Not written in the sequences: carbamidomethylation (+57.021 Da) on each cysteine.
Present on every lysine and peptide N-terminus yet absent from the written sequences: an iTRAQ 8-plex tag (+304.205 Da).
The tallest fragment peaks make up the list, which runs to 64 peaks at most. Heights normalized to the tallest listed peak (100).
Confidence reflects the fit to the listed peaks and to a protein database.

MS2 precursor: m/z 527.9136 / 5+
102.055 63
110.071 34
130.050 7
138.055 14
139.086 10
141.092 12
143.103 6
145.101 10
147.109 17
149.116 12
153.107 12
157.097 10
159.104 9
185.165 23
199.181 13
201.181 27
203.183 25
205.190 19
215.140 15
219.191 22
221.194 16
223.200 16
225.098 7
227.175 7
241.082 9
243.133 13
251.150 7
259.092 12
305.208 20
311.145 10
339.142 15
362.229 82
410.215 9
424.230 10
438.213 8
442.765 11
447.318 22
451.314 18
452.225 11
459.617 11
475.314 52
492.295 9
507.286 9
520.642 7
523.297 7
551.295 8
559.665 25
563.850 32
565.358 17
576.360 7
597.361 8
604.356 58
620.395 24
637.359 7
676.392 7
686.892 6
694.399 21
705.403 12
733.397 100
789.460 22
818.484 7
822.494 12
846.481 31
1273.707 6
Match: GLEELLVGGSHLKENK, probability 99%
Chemical formula: C96[13C]21H199N30[15N]3O34
Calculated monoisotopic mass: 2634.5473 Da
Intensity explained: 66%
Precursor neutral mass: 2634.532 Da
Residues the ladder does not order: G8-S10
Matched peaks: y1 +K 451.314, y2 +N 565.358, y3 +E 694.399, y4 2+ +K 563.850, y5 2+ +L 620.395, y6 3+ +H 459.617, y9 2+ +GGS 789.460, y10 3+ +V 559.665, y11 3+ +L 597.361, b1 +G 362.229, b2 +L 475.314, b3 +E 604.356, b4 +E 733.397, b5 +L 846.481, y3-H2O 676.392, a2 447.318, a3 576.360, a4 705.403, a5 818.484, internal-VG 157.097, internal-LL-CO 199.181, internal-LE-CO 215.140, internal-SH 225.098, internal-LL 227.175, internal-EE-H2O 241.082, internal-LE 243.133, internal-HL 251.150, internal-EE 259.092, imm(E) 102.055, imm(H) 110.071, cleaved tag 305.208

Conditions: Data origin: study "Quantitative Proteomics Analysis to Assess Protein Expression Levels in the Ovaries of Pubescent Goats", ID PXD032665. Species: Capra hircus. The study compares ovarian protein abundance between prepubertal and pubertal goats of an indigenous breed to find proteins linked to puberty onset. Left ovaries from three prepubertal and three pubertal goats were labelled with iTRAQ, pooled and analysed together by LC-MS/MS. Recorded for this sample: strain: Anhui white goat; material: ovary; itraq mix: prepubertal and pubertal ovaries. Digestion was done with trypsin. Spectra from Q Exactive HF.